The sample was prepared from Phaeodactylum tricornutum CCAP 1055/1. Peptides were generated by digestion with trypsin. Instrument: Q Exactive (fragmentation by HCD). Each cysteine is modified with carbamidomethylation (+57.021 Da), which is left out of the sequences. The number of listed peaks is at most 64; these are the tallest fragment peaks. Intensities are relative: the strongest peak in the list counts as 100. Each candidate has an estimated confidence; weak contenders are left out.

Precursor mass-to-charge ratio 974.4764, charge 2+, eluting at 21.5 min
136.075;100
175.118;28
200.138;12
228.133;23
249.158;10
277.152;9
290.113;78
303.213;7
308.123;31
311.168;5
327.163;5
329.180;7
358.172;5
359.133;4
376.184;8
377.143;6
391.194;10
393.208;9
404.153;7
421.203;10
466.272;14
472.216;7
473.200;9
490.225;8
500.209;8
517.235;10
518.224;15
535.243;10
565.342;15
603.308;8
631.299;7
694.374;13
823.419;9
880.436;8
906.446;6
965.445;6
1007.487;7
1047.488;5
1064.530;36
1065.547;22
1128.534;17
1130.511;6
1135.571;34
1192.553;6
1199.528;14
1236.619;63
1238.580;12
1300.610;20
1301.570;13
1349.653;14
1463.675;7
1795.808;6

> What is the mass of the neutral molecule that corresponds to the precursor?
M = (m/z − 1.00728) × 2 = 1946.938 Da.

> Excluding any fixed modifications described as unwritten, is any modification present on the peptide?
Yes, the peptide carries oxidation on M11.

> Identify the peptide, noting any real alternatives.
* GSYLNITAGTM(ox)EEVYKR: 99%

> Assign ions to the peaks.
175.118 is y(1), 303.213 is y(2), 466.272 is y(3), 565.342 is y(4), 694.374 is y(5), 823.419 is y(6), 1128.534 is y(9), 1300.610 is y(11), 308.123 is b(3), 421.203 is b(4), 535.243 is b(5), 1064.530 is y(9)-CH4SO, 1135.571 is y(10)-CH4SO, 1236.619 is y(11)-CH4SO, 290.113 is b(3)-H2O, 517.235 is b(5)-H2O, 518.224 is b(5)-NH3, 631.299 is b(6)-NH3, 393.208 is a(4), 200.138 is int LN-CO, 228.133 is int LN, 249.158 is int YL-CO, 277.152 is int YL, 311.168 is int NIT-H2O, 329.180 is int NIT, 377.143 is int AGTM(ox), 391.194 is int YLN, 136.075 is Imm-Y